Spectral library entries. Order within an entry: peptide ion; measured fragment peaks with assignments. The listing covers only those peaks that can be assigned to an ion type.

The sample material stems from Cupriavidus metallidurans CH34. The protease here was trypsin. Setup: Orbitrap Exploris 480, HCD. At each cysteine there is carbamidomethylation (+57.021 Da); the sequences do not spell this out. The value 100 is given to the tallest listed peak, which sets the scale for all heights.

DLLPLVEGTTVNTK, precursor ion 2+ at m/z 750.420
201.123 100 a2
211.107 4 b2-H2O
229.118 99 b2
248.161 9 y2
310.213 31 PLV internal
315.167 6 TVN internal
342.202 9 b3
345.178 5 y3-NH3
362.204 24 y3
439.256 19 b4
461.272 9 y4
562.325 9 y5
579.820 21 y11^2
597.326 5 PLVEGT internal
702.379 6 y7-H2O
703.360 4 y7-NH3
720.390 39 y7
831.425 10 y8-H2O
849.431 57 y8
931.482 6 y9-NH3
948.501 61 y9
1061.586 20 y10
1140.627 9 y11-H2O
1158.638 65 y11
ID confidence: 0.99